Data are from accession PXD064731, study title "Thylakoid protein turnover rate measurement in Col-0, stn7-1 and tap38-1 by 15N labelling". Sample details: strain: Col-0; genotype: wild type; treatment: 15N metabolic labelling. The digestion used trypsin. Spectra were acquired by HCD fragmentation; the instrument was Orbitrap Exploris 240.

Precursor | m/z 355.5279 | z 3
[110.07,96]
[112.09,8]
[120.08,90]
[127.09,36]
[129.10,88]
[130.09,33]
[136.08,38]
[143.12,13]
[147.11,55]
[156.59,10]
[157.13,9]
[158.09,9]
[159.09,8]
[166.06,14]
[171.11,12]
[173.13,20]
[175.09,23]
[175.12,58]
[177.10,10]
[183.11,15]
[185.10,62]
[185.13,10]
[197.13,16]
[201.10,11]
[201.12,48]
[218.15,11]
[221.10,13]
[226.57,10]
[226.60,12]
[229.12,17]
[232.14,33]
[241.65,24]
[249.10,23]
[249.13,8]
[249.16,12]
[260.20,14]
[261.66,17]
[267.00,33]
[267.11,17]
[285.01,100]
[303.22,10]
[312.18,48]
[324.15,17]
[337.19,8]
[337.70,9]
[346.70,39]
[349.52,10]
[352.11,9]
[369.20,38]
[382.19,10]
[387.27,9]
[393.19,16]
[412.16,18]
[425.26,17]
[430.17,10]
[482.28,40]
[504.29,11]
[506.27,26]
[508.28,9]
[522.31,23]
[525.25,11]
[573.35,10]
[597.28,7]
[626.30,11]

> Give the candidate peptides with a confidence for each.
EHYLPIHR
Confidence: 99%

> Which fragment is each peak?
175.12 y1 +R
312.18 y2 +H
156.59 y2^2+
425.26 y3 +I
522.31 y4 +P
261.66 y4^2+
267.11 b2 +EH
430.17 b3 +Y
158.09 y1-NH3
249.10 b2-H2O
412.16 b3-H2O
525.25 b4-H2O
349.52 precursor-H2O^3+
110.07 immonium H
112.09 immonium R-NH3
136.08 immonium Y

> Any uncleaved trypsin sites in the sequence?
Zero missed sites.